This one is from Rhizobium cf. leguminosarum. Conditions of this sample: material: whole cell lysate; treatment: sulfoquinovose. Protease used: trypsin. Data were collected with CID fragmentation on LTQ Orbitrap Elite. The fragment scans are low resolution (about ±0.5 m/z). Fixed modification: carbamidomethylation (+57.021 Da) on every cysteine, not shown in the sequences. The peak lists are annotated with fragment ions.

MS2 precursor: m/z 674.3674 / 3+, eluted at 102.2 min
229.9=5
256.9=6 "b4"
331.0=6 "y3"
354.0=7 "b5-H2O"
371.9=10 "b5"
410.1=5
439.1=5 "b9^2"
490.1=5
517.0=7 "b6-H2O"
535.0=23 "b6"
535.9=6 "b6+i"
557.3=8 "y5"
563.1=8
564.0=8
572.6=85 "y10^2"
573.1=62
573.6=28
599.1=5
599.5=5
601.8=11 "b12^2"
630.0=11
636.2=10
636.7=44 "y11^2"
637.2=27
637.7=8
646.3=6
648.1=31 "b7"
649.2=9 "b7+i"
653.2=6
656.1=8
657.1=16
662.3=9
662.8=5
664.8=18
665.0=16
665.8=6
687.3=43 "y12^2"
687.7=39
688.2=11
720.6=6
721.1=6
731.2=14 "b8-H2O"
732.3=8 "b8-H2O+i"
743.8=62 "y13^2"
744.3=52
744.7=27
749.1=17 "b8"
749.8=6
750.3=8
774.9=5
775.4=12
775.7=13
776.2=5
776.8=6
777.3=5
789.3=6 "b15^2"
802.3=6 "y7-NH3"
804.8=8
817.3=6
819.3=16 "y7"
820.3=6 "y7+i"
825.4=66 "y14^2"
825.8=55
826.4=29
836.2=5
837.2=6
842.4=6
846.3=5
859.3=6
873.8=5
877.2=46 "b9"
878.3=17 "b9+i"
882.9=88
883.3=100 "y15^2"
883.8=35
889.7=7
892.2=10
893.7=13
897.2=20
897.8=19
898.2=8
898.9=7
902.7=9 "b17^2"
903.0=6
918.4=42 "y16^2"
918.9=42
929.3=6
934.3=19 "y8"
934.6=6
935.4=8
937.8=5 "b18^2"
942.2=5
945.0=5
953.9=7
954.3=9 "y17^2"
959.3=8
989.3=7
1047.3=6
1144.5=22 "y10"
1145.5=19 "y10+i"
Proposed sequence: GGAADYLTKPLDFDLLLAK
Probability: 99%
Formula: C94H149N21O28
Calculated mass: 2020.0881 Da
Share of listed intensity explained: 46%
Cleavages seen: 15 of 18
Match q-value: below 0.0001